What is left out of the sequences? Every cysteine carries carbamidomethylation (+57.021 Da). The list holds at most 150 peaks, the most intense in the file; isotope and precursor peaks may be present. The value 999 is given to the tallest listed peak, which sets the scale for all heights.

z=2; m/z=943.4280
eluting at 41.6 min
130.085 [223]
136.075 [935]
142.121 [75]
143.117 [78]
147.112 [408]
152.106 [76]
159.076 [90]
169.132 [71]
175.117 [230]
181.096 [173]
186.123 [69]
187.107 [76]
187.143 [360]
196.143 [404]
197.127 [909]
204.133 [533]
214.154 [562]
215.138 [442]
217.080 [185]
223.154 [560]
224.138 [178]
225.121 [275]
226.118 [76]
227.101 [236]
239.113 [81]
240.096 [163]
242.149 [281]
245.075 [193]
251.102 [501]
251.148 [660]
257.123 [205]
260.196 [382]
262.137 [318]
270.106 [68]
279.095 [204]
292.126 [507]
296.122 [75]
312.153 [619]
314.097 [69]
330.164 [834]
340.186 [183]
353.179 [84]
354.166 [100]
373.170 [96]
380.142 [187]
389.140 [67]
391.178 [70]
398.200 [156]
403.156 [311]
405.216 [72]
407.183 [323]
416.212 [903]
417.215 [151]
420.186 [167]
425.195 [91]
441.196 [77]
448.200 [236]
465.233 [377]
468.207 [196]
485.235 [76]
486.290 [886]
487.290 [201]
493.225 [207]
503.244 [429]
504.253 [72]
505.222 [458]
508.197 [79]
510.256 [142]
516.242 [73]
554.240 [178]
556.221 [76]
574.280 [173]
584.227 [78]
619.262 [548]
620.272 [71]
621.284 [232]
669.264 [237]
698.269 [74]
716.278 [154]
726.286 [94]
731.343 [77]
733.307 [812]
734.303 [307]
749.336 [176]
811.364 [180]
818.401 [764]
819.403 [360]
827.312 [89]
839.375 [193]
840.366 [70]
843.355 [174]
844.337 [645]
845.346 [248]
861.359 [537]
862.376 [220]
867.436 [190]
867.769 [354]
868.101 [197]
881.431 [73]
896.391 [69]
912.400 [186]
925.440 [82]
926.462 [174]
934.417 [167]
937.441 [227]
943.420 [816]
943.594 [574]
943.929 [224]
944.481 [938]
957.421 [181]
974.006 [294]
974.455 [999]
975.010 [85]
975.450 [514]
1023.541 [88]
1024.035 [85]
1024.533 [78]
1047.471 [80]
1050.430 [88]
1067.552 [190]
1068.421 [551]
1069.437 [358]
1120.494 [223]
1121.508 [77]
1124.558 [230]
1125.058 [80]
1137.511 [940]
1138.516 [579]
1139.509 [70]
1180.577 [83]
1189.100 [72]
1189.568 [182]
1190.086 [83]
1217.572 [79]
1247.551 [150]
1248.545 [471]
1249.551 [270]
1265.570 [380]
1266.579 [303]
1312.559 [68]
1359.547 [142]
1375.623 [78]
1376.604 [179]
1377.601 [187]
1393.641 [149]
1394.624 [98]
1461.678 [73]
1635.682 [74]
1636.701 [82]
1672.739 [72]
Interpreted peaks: 147.112 y1 +K | 262.137 y2 +D | 391.178 y3 +E | 448.200 y4 +G | 505.222 y5 +G | 619.262 y6 +N | 733.307 y7 +N | 861.359 y8 +Q | 974.455 y9 +L | 1137.511 y10 +Y | 1265.570 y11 +Q | 1393.641 y12 +Q | 215.138 b2 +LT | 330.164 b3 +D | 493.225 b4 +Y | 621.284 b5 +Q | 749.336 b6 +Q | 912.400 b7 +Y | 130.085 y1-NH3 | 373.170 y3-H2O | 716.278 y7-NH3 | 843.355 y8-H2O | 844.337 y8-NH3 | 957.421 y9-NH3 | 1120.494 y10-NH3 | 1247.551 y11-H2O | 1248.545 y11-NH3 | 1375.623 y12-H2O | 1376.604 y12-NH3 | 197.127 b2-H2O | 312.153 b3-H2O | 187.143 a2 | 465.233 a4 | 934.417 p-H2O++ | 943.420 p++ | 214.154 int. LQ-CO | 217.080 int. TD | 242.149 int. LQ | 245.075 int. ED | 251.102 int. DY-CO | 257.123 int. QQ | 279.095 int. DY | 292.126 int. YQ | 380.142 int. TDY | 420.186 int. YQQ | 508.197 int. TDYQ | 136.075 imm(Y) | 845.346 y8-NH3 13C | 943.929 p++ 13C | 1138.516 y10 13C | 1249.551 y11-NH3 13C | 1266.579 y11 13C | 1377.601 y12-NH3 13C
Proposed sequence: LTDYQQYLQNNGGEDK
Estimated confidence: 0.99
Elemental formula: C80H120N22O31; Calculated mass: 1884.8490 Da; Error: -4.0 ppm; Intensity explained: 50%; Bond coverage: 14 of 15; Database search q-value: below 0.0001

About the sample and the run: Sample origin: Phaeodactylum tricornutum. The sample: material: cells. Proteins were digested with trypsin. Instrument of acquisition: Q Exactive Plus.